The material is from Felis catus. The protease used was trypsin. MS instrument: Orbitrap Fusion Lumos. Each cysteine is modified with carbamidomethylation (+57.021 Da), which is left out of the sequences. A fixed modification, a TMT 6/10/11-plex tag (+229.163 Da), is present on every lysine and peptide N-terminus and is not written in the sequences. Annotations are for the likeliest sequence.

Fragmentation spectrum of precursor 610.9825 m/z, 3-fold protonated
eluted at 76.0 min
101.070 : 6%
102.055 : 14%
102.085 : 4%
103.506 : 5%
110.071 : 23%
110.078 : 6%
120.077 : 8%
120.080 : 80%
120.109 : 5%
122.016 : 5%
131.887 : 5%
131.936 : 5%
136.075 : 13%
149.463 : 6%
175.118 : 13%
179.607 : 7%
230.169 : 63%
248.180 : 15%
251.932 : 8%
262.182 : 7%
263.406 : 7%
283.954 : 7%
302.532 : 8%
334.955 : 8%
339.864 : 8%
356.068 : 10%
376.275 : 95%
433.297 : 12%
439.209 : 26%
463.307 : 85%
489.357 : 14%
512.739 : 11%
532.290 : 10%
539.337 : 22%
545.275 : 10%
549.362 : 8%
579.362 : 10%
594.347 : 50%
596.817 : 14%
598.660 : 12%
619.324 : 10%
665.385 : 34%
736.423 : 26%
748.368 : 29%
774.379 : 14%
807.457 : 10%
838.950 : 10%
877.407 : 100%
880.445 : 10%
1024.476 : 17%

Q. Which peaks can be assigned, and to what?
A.
immonium E 102.055
immonium F 120.080
tag ion 230.169
y1 376.275
y2 463.307
b3 532.290
y3 594.347
b4 619.324
y4 665.385
y5 736.423
b5 748.368
y6 807.457
b6 877.407
b7 1024.476

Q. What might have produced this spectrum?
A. TSNSEEFAAAMSK
Estimated confidence: 99%
Next best: none found